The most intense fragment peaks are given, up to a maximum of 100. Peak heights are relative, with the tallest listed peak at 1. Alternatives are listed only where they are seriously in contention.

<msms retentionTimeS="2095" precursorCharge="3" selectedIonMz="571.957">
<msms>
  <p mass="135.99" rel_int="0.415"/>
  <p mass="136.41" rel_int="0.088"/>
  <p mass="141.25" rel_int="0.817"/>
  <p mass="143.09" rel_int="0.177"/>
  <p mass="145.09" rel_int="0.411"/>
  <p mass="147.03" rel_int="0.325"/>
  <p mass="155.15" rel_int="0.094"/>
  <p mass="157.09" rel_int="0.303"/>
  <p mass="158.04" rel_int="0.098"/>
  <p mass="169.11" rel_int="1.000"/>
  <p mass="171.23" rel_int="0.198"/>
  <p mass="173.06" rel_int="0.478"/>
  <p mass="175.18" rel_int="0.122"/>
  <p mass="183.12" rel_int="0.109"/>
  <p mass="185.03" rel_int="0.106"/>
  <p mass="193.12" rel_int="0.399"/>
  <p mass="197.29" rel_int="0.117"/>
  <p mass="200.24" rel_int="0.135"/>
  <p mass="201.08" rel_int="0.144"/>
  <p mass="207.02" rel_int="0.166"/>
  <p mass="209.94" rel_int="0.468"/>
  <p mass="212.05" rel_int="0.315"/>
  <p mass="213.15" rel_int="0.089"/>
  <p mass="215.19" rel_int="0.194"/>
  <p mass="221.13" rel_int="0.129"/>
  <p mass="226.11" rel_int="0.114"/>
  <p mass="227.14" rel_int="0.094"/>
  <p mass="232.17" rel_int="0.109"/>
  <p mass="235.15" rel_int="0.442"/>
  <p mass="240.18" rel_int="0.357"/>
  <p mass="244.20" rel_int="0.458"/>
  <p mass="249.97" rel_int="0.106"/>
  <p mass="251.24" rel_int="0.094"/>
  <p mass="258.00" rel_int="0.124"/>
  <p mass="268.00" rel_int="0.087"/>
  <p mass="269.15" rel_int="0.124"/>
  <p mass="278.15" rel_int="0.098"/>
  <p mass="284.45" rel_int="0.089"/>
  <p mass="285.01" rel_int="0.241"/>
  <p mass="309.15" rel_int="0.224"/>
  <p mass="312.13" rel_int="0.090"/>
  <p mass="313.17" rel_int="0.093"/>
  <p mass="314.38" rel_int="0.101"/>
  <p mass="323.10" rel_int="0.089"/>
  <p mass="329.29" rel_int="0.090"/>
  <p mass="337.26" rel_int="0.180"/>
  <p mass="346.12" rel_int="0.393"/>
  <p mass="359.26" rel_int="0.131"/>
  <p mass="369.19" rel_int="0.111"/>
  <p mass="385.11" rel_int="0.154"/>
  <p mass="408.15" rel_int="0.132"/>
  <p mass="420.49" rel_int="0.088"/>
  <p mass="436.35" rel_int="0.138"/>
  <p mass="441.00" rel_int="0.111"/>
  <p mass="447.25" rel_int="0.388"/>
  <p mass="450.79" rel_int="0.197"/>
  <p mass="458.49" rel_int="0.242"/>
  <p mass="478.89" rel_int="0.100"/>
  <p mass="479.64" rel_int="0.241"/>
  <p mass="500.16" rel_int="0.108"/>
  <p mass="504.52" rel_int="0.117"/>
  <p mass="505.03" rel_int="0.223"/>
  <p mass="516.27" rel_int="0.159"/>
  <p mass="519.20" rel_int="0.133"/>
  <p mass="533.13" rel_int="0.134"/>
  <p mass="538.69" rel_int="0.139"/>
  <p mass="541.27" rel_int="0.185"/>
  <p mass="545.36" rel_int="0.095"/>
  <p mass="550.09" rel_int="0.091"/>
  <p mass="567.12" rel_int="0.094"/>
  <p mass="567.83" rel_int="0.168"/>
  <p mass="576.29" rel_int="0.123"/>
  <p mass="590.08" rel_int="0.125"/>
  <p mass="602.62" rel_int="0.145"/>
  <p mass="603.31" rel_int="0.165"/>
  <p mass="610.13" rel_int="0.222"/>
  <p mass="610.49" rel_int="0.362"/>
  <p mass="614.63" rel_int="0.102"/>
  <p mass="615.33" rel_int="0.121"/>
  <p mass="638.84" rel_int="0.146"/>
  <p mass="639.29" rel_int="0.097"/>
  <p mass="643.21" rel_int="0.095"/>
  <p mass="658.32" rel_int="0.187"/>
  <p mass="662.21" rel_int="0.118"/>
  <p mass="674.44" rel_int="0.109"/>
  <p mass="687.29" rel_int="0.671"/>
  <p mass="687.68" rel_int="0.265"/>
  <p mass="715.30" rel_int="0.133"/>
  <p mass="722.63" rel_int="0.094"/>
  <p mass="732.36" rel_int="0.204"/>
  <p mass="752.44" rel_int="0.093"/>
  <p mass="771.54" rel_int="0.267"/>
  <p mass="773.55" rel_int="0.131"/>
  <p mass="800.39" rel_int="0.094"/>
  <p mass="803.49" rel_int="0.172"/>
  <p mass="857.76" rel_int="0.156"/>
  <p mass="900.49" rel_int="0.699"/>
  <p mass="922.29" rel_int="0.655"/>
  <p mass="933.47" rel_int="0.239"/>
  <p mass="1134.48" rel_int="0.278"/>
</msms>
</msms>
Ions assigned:
m/z 145.09: a2+
m/z 157.09: y1-H2O+
m/z 173.06: b2+
m/z 175.18: y1+
m/z 323.10: b4-H2O+ or y5++
m/z 447.25: b10-H2O++
m/z 450.79: y8++
m/z 516.27: y4+
m/z 519.20: y9++
m/z 567.83: y10++
m/z 603.31: y11++
m/z 638.84: y12++
m/z 687.29: y13++
m/z 732.36: y6+
m/z 771.54: y15++
m/z 803.49: y7+
m/z 900.49: y8+
m/z 1134.48: y10+
Candidate sequences:
1) TAPAPAAPHPASENLNR (confidence 0.98)
PTMs: none; Molecular formula: C73H116N24O24; Calculated monoisotopic mass: 1712.8594 Da; Share of listed intensity explained: 24%; Cleavages seen: 11 of 16; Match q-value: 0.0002; Protein: CSC1/OSCA1-like 7TM region domain-containing protein (AB1Y20_001684, A0AB34KCC9)

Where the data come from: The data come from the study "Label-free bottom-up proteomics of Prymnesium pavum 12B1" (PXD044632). Sample: Prymnesium parvum. Sample conditions: strain: 12B1; material: lyophilized cell pellet; extract: tryptic peptides (urea/SDS lysate). Protein cleavage by trypsin. Instrument: Orbitrap Fusion (fragmentation by HCD). Fragment tolerance: 0.5 m/z.